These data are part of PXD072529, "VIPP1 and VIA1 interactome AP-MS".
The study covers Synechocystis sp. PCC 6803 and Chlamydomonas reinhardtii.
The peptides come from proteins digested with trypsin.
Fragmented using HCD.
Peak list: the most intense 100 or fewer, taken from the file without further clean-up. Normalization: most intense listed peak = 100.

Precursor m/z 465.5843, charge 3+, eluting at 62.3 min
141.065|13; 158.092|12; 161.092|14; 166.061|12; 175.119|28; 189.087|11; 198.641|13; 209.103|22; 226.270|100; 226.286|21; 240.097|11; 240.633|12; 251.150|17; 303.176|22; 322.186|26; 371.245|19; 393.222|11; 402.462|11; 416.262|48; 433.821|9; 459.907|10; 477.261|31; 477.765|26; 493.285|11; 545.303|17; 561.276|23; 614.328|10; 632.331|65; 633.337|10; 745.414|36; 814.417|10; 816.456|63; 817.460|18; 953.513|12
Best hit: EGAALHALSELQR
Estimated probability: 0.99
Alternatives: none close
PTMs: none; Monoisotopic mass: 1393.7314 Da; Precursor mass error: -0.2 ppm; Explained intensity: 67%; Cleavages seen: 8 of 12; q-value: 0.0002; Source protein: SAP domain-containing protein (CHLRE_15g635650v5, A0A0M5MUP5); Position in protein: 2146-2158; Neutral mass: 1393.731 Da; Order not shown by the fragments: E1-L5
Peak identities: 175.119 y1 +R, 303.176 y2 +Q, 416.262 y3 +L, 545.303 y4 +E, 632.331 y5 +S, 745.414 y6 +L, 816.456 y7 +A, 953.513 y8 +H, 477.261 y8²⁺, 158.092 y1-NH3, 614.328 y5-H2O, 240.097 b3-H2O, 561.276 b6-H2O, 459.907 precursor-NH3³⁺, 209.103 internal HA, 251.150 internal LH, 322.186 internal ALH, 393.222 internal AALH, 477.765 y8²⁺+i, 633.337 y5+i, 817.460 y7+i